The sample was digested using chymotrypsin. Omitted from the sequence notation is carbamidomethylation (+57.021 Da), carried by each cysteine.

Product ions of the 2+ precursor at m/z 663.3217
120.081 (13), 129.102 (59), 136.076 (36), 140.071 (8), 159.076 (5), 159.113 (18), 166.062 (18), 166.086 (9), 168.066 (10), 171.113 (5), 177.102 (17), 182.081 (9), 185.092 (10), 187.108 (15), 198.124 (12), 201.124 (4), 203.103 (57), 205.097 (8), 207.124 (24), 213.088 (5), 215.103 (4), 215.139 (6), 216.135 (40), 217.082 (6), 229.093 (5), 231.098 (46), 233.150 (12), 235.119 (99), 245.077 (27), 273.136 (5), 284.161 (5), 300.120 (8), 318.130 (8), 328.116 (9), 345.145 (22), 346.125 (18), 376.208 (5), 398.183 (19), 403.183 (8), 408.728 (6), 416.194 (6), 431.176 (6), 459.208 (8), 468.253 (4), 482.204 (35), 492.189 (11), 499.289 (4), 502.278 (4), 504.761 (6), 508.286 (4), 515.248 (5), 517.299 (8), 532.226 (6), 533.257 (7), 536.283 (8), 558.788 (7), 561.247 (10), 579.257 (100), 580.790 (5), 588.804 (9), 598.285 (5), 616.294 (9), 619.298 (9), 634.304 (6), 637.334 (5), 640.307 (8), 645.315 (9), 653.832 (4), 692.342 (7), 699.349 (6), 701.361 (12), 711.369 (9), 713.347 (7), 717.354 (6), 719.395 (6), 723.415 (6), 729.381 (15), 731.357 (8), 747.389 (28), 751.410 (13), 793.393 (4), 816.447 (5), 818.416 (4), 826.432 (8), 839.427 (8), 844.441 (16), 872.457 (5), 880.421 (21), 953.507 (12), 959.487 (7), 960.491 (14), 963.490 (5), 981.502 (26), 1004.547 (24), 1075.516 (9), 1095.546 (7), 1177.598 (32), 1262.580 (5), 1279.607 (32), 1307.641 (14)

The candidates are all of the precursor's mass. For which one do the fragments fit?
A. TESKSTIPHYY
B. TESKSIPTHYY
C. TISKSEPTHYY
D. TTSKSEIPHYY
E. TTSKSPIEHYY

Which one? A, TESKSTIPHYY.

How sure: 99%
Identified fragments: 579.257 -> y4 | 203.103 -> a2 | 231.098 -> b2 | 136.076 -> Imm-Y | 482.204 -> y3 | 747.389 -> b7 | 981.502 -> b9 | 345.145 -> y2 | 880.421 -> y7 | 398.183 -> int(PHY) | 844.441 -> b8 | 729.381 -> b7-18 | 953.507 -> a9 | 561.247 -> y4-18 | 616.294 -> b6-18 | 182.081 -> y1 | 826.432 -> b8-18 | 300.120 -> b3-18 | 318.130 -> b3 | 533.257 -> b5 | 692.342 -> y5 | 1095.546 -> y9 | 504.761 -> y8(2+) | 634.304 -> b6 | 719.395 -> a7 | 213.088 -> b2-18 | 816.447 -> a8 | 515.248 -> b5-18 | 963.490 -> b9-18 | 793.393 -> y6